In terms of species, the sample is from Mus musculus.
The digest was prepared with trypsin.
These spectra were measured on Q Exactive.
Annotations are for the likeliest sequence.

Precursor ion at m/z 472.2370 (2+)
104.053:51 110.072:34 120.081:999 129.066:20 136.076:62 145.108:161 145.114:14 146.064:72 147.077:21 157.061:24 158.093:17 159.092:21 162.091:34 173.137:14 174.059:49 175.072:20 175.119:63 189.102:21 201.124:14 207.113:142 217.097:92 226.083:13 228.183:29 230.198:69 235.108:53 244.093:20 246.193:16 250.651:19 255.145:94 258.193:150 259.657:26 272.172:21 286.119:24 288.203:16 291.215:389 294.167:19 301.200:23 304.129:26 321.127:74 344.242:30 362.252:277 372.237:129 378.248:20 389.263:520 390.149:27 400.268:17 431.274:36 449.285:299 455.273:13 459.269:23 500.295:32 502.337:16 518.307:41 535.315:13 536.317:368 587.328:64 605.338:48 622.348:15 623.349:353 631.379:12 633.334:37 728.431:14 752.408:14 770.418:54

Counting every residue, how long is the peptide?
7 amino acid residues.

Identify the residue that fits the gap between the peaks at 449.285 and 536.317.
Observed difference: 87.032. Matching residue: serine (S). Residue mass: 87.032.

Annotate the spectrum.
y1+ (291.215), y2+ (362.252), y3+ (449.285), y4+ (536.317), y5+ (623.349), y6+ (770.418), b1+ (174.059), b2+ (321.127), y2-H2O+ (344.242), y3-H2O+ (431.274), y4-H2O+ (518.307), y4-H2O++ (259.657), y5-H2O+ (605.338), y6-H2O+ (752.408), b3-H2O+ (390.149), a1+ (146.064), internal SS-CO (147.077), internal SS-H2O (157.061), internal SS (175.072), internal FS-CO (207.113), internal FS-H2O (217.097), internal FS (235.108), Imm-M (104.053), Imm-F (120.081), intact tag (145.108)

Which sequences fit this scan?
(ac)-MFSSSAK(itraq4)
P(correct): 99%

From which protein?
Small ribosomal subunit protein eS7 (Rps7, P62082), residues 1 to 7.